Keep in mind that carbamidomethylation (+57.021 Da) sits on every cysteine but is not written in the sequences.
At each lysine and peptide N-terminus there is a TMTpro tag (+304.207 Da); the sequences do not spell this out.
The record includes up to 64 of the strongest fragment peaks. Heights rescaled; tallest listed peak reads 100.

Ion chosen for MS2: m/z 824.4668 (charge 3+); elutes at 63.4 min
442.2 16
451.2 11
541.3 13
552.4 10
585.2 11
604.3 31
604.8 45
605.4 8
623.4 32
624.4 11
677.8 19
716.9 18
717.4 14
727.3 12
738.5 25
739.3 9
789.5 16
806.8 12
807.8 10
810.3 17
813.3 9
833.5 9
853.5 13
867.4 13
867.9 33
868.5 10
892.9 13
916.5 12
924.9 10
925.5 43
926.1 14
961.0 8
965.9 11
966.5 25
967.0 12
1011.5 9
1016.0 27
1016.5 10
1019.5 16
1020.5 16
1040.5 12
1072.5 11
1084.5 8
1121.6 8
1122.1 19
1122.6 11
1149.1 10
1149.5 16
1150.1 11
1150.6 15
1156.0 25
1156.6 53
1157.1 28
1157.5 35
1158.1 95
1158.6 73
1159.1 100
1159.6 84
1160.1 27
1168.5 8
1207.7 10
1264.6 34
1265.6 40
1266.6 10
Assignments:
ion	m/z
y1 +K	451.2
y2 +T	552.4
y3 +A	623.4
y4 +D	738.5
y5 +D	853.5
y9	1264.6
y11(2+) +SK	892.9
y12(2+) +F	965.9
b1 +H	442.2
b2 +V	541.3
b5 +FSK	1207.7
b5(2+)	604.8
b8(2+) +PGA	716.9
b9(2+) +W	810.3
b10(2+) +D	867.9
b11(2+) +D	925.5
y3 13C	624.4
y4 13C	739.3
Candidate sequences:
  HVFSKPGAWDDATK - confident, 99%
Modified residues: only the fixed ones
Calculated mass: 2470.3790 Da
Precursor mass error: -0.2 ppm
Matched intensity: 26%
Backbone bonds with an ion: 10 of 13
Neutral mass: 2470.379 Da
Order not fixed by the main ion series: S4-K5, P6-A8

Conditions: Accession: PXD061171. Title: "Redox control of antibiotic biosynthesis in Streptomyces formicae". The sample derives from Streptomyces formicae. Conditions of this sample: material: whole-cell biomass; medium: SFM agar; time: 5 days growth. Digestion was done with trypsin. Fragmentation was carried out by CID, with Orbitrap Eclipse as the instrument. Fragment masses are of low resolution, good to about 0.5 m/z.